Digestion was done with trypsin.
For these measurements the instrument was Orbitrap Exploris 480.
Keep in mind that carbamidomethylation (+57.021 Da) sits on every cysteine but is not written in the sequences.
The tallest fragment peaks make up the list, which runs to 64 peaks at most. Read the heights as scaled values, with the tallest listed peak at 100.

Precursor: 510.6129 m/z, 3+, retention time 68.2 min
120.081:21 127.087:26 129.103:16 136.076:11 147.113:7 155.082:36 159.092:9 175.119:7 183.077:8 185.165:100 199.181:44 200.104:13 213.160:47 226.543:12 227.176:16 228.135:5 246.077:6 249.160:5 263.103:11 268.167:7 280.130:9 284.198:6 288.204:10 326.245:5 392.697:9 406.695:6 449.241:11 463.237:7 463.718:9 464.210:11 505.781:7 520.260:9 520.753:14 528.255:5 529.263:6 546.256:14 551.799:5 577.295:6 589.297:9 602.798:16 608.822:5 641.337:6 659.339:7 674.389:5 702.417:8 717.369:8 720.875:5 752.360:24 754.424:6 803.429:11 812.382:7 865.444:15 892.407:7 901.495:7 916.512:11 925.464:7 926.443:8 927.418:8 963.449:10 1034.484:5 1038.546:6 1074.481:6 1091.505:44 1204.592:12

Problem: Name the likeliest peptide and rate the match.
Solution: VIILGAAGRDFHNF (prob. 99%)

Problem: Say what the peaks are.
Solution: 120.08 immonium F | 185.17 a2 | 200.10 GAA internal | 213.16 b2 | 263.10 y2-NH3 | 280.13 y2 | 284.20 ILG internal | 326.25 b3 | 546.26 y10++ | 602.80 y11++ | 659.34 y12++ | 892.41 y7 | 963.45 y8 | 1034.48 y9 | 1074.48 y10-NH3 | 1091.51 y10 | 1204.59 y11

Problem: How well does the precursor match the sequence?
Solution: The error is +1.2 ppm, given a calculated m/z of 510.6123.